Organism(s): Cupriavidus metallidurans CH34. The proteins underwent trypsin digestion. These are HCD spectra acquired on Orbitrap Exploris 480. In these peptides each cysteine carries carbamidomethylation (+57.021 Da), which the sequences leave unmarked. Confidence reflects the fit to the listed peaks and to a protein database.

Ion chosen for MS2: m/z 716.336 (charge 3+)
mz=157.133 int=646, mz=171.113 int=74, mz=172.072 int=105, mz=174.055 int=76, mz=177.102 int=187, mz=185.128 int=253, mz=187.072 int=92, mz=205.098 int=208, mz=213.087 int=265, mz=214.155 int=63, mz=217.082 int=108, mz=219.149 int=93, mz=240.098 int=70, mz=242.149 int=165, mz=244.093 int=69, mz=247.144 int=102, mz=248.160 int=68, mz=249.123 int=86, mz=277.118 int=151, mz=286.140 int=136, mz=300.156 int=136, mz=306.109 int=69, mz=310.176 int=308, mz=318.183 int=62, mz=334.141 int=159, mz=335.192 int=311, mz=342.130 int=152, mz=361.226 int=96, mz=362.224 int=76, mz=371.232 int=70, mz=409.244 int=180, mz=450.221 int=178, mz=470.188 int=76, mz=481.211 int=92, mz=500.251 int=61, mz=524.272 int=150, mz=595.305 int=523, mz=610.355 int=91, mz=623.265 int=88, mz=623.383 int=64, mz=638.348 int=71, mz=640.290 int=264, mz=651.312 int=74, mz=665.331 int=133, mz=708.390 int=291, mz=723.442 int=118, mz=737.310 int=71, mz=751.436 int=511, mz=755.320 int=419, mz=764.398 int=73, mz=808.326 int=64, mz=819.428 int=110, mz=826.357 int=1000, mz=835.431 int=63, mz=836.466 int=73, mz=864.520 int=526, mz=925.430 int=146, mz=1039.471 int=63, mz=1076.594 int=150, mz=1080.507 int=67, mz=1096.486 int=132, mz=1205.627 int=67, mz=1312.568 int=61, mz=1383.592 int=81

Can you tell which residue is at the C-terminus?
K, lysine.

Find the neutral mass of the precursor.
Computed: 2145.986 Da. Method: (m/z − 1.00728) × 3.

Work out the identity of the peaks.
248.160: y2 +TK
335.192: y3 +S
450.221: y4 +D
640.290: y5 +W[Trp->Kynurenin]
755.320: y6 +D
826.357: y7 +A
925.430: y8 +V
1039.471: y9 +N
1096.486: y10 +G
1312.568: y12 +SE
1383.592: y13 +A
185.128: b2 +AL
242.149: b3 +G
665.331: b6 +FEF
764.398: b7 +V
835.431: b8 +A
623.265: y5-NH3
737.310: y6-H2O
500.251: b5-H2O
157.133: a2
214.155: a3
171.113: int(LG)
172.072: int(GN)
177.102: int(GF-CO)
187.072: int(EG)
205.098: int(GF)
217.082: int(SE)
219.149: int(FV-CO)
247.144: int(FV)
249.123: int(FE-CO)
277.118: int(FE)
286.140: int(VAD)
306.109: int(DW[Trp->Kynurenin])
318.183: int(LGF)
334.141: int(GFE)
481.211: int(GFEF)

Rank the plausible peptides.
#1 ALGFEFVASEGNVADW[Trp->Kynurenin]DSTK [0.90]

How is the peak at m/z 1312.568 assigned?
m/z 1312.568, ion y12, the last 12 residues (SEGNVADWDSTK), charge 1+.

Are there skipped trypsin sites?
No missed sites.

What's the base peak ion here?
At m/z 826.357: y7, corresponding to the last 7 residues (ADWDSTK), charge 1+.

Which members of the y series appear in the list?
y2, y3, y4, y5, y6, y7, y8, y9, y10, y12 and y13.